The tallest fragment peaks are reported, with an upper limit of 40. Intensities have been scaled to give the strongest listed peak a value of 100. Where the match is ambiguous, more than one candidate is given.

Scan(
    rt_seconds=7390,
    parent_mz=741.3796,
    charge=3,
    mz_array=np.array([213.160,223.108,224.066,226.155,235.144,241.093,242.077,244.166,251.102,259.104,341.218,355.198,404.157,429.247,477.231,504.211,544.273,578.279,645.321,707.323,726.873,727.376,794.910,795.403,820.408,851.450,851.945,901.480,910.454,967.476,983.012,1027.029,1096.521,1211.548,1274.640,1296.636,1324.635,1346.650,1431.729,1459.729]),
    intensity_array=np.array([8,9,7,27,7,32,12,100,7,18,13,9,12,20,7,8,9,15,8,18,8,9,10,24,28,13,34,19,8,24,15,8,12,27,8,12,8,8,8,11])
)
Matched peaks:
mz,ion
244.166,y(2) +PK
429.247,y(4) +GQ
794.910,y(13)++
851.450,y(14)++ +L
259.104,b(3) +NGS
226.155,y(2)-H2O
355.198,y(3)-NH3
241.093,b(3)-H2O
242.077,b(3)-NH3
404.157,b(4)-H2O
504.211,b(5)-NH3
910.454,b(8)-NH3
Likeliest peptide: NGSYVLHRPLFMYTNGQPK
Match probability: 0.90
Matched intensity: 42%
Protein match: Phosphate-binding protein (CT0895, Q8KDZ9)
Location: 225-243
Species: Chlorobaculum tepidum
Neutral mass: 2221.117 Da

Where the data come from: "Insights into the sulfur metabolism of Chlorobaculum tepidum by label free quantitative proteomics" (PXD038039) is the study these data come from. This one is from Chlorobaculum tepidum TLS. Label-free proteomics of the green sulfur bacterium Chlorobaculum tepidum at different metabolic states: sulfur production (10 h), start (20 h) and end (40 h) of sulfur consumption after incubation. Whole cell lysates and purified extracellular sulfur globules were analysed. Sample details: material: whole cell lysate; time: 20 hours post incubation. Enzymatic digestion was performed using trypsin. Fragmentation by HCD.